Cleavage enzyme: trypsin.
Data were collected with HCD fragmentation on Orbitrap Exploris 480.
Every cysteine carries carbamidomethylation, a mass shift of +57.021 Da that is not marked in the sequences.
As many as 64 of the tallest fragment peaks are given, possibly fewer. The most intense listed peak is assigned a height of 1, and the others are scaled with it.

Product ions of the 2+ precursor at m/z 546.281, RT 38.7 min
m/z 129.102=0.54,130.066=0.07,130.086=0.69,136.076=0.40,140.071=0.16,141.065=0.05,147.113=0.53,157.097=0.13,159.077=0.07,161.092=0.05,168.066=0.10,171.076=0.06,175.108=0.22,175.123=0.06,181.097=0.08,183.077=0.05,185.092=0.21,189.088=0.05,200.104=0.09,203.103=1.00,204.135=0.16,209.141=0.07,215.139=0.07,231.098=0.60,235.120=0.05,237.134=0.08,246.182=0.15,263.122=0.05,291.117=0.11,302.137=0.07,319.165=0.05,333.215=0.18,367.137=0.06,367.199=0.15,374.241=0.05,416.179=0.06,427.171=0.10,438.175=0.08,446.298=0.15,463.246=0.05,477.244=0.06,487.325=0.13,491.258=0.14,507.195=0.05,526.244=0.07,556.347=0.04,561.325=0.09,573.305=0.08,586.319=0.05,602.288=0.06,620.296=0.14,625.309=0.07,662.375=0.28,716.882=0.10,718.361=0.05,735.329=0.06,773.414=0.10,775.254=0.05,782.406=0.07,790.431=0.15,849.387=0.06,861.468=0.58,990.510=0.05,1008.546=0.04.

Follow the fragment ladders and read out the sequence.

The 2+ precursor at m/z 546.281 corresponds to a neutral mass of 1090.547 Da.

y ladder (C-terminus first), start = water + proton (19.018):
y1 147.113: +128.095 = K
y2 246.182: +99.069 = V
y3 333.215: +87.033 = S
y4 446.298: +113.083 = L/I
y5 561.325: +115.027 = D
y6 662.375: +101.050 = T
y7 790.431: +128.056 = Q
y8 861.468: +71.037 = A
y9 990.510: +129.042 = E
Remainder from the last y ion to MH+: 101.04 = T

b ions read from the N-terminal end; the starting point is a proton (1.007):
b2 231.098: +230.091 = possibly E + T, or M + V
b3 302.137: +71.039 = A

The peptide that matches is TEAQTDISVK, with a calculated mass of 1090.551 Da. The masses do not tell L from I, so that choice is not read from the ladders.

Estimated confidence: 99%
Identified fragments: 203.103 = a2, 130.086 = y1-NH3, 231.098 = b2, 861.468 = y8, 129.102 = y1-H2O, 147.113 = y1, 662.375 = y6, 333.215 = y3, 790.431 = y7, 446.298 = y4, 246.182 = y2, 200.104 = int. AQ, 561.325 = y5, 302.137 = b3, 416.179 = int. AQTD, 990.510 = y9